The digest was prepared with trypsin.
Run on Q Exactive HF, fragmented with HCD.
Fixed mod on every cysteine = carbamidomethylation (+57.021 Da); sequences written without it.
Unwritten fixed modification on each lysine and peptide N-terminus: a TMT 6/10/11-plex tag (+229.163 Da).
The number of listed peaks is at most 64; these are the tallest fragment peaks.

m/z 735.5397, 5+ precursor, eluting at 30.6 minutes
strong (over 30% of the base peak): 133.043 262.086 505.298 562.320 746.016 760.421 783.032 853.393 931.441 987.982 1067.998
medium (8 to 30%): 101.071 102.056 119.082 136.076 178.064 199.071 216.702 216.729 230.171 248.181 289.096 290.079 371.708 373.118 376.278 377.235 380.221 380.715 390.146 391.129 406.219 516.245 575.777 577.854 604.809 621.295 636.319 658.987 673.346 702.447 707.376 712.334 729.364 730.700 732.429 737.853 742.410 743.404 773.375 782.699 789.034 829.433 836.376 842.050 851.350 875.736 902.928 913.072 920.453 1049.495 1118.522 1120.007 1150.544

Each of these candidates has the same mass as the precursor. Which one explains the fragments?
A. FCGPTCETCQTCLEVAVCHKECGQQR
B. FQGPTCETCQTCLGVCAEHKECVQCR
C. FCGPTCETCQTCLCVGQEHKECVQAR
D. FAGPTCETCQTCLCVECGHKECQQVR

Option: B; peptide: FQGPTCETCQTCLGVCAEHKECVQCR.

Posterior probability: 0.99
Peak annotations: Q immonium = 101.071, E immonium = 102.056, C(cam) immonium = 133.043, tag ion = 230.171, internal TC = 262.086, internal CQ = 289.096, internal CE = 290.079, internal TCE-H2O = 373.118, b_1 = 377.235, internal TCQ = 390.146, internal TCE = 391.129, b_2 = 505.298, b_3 = 562.320, y_7++ = 604.809, y_13+++ = 621.295, y_14+++ = 658.987, y_15+++ = 712.334, a_5 = 732.429, y_9++ = 737.853, b_5-H2O = 742.410, y_16+++ = 746.016, b_5 = 760.421, y_10++ = 773.375, y_18+++ = 842.050, y_6 = 851.350, y_11++ = 853.393, y_19+++ = 875.736, y_12++ = 902.928, b_6 = 920.453, y_13++ = 931.441, y_14++ = 987.982, b_7 = 1049.495, y_15++ = 1067.998, y_16++ = 1118.522, b_8 = 1150.544